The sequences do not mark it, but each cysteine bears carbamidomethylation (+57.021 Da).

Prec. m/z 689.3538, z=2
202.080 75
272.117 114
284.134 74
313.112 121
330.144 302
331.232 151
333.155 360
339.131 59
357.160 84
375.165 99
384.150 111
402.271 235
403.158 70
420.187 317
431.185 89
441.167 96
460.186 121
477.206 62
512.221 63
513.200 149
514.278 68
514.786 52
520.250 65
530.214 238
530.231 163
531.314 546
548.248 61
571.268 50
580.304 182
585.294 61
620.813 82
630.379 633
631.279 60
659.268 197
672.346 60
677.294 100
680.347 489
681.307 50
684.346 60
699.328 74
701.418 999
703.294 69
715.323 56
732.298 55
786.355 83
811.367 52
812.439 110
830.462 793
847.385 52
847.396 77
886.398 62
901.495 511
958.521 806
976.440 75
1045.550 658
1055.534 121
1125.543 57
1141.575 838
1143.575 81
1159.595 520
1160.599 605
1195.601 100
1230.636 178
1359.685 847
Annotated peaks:
y3: 331.23
y4: 402.27
y5: 531.31
y6: 630.38
y7: 701.42
y8: 830.46
y9: 901.50
y10: 958.52
y11: 1045.55
y12: 1159.60
y12^2+: 580.30
y13: 1230.64
b3: 333.16
b4: 420.19
b5: 477.21
b6: 548.25
b7: 677.29
b9: 847.40
b10: 976.44
y8-H2O: 812.44
y12-H2O: 1141.58
b4-NH3: 403.16
b5-NH3: 460.19
b6-H2O: 530.23
b7-H2O: 659.27
a6: 520.25
p-H2O^2+: 680.35
y12 iso1: 1160.60
Possible sequences: {"FANSGAEAVEAAIK": "99%"}
Modifications: none | Formula: C60H96N16O21 | Calculated monoisotopic mass: 1376.6936 Da | Error: -0.4 ppm | Bond coverage: 11 of 13 | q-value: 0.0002 | Peptide ends: one end was not made by the enzyme | Order taken from the database: A12-K14

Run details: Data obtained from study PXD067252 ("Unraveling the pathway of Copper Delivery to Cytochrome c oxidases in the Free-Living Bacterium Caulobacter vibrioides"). The sample was taken from Caulobacter vibrioides NA1000. Experimental condition: strain: NA1000; material: whole cells. The enzyme used for digestion was trypsin. Measurements were performed with timsTOF Pro as the instrument.